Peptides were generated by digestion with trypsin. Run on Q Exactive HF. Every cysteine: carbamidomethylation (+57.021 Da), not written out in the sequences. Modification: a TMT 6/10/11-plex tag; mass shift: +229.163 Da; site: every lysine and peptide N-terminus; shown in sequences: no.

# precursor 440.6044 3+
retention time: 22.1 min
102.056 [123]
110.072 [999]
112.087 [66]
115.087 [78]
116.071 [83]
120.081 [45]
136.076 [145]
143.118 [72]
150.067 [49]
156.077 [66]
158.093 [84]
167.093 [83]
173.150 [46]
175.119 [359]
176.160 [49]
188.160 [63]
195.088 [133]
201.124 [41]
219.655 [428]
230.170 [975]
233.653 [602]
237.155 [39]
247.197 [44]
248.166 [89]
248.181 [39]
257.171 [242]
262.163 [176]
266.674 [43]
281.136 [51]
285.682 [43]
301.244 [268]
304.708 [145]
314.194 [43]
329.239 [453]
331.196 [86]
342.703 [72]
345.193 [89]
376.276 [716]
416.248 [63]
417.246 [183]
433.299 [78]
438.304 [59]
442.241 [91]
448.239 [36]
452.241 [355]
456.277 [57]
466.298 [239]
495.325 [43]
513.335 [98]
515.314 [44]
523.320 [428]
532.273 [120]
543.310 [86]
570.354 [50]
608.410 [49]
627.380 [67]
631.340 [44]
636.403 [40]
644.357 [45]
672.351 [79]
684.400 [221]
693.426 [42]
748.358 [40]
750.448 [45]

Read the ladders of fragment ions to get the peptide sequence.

Neutral precursor mass: 1318.791 Da, from m/z 440.6044 at charge 3+.

The y series goes from the C-terminus, and its starting value is water plus a proton (19.018):
y1 376.276: +357.258 = K(+229.16)
y2 513.335: +137.059 = H
y3 570.354: +57.019 = G
y4 627.380: +57.026 = G
y5 684.400: +57.020 = G
Gap from the last y ion to MH+: 635.40 = a stretch of undetermined residues

b-ion series, N-terminus onward, starting at 1.007 (a proton):
b1 329.239: +328.232 = V with the terminal +229.16
b2 466.298: +137.059 = H
b3 523.320: +57.022 = G
b4 636.403: +113.083 = L/I
b5 693.426: +57.023 = G
b6 750.448: +57.022 = G
Remaining mass between the last b ion and MH+ - H2O: 551.34 = a stretch of undetermined residues

Assigned peptide VHGIGGGHK, theoretical mass 1318.788 Da. Caveat: nothing in these steps tells L from I.

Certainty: 0.99
Ion assignments:
m/z 110.072: immonium H
m/z 167.093: int HG-CO
m/z 195.088: int HG
m/z 230.170: tag ion
m/z 233.653: b2^2
m/z 257.171: y2^2
m/z 262.163: b3^2
m/z 285.682: y3^2
m/z 301.244: a1
m/z 314.194: y4^2
m/z 329.239: b1
m/z 331.196: y8^3
m/z 342.703: y5^2
m/z 376.276: y1
m/z 438.304: a2
m/z 466.298: b2
m/z 495.325: a3
m/z 513.335: y2
m/z 523.320: b3
m/z 570.354: y3
m/z 608.410: a4
m/z 627.380: y4
m/z 636.403: b4
m/z 684.400: y5
m/z 693.426: b5
m/z 750.448: b6